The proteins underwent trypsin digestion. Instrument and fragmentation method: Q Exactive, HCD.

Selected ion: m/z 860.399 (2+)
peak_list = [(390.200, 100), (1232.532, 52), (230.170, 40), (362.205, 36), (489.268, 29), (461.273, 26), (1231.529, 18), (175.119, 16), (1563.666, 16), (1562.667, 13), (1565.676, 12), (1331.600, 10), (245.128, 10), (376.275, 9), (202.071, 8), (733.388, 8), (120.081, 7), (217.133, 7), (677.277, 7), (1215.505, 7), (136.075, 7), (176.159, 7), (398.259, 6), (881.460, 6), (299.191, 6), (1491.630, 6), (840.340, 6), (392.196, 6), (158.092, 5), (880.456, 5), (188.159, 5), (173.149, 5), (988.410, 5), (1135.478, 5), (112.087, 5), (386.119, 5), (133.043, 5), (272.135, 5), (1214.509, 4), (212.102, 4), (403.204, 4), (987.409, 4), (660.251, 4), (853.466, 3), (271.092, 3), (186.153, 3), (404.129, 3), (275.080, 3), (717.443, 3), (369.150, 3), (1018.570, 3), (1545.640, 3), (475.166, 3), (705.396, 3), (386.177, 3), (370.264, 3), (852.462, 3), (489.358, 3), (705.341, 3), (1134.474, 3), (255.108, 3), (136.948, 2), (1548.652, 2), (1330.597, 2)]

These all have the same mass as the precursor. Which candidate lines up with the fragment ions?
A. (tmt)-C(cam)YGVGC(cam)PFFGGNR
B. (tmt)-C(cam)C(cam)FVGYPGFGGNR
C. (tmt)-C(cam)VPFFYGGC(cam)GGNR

C, which is (tmt)-C(cam)VPFFYGGC(cam)GGNR.

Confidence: secure, 99%
Assignments: 112.087 is imm. R-NH3; 120.081 is imm. F; 133.043 is imm. C(cam); 136.075 is imm. Y; 158.092 is y1-NH3; 175.119 is y1; 217.133 is PF-CO internal; 230.170 is intact tag; 245.128 is PF internal; 272.135 is y2-NH3; 275.080 is GGC(cam) internal; 362.205 is a1; 386.177 is y4-NH3; 390.200 is b1; 392.196 is PFF internal; 403.204 is y4; 461.273 is a2; 489.268 is b2; 660.251 is y7-NH3; 677.277 is y7; 705.396 is a4; 733.388 is b4; 840.340 is y8; 852.462 is a5; 880.456 is b5; 987.409 is y9; 1134.474 is y10; 1214.509 is y11-NH3; 1231.529 is y11; 1330.597 is y12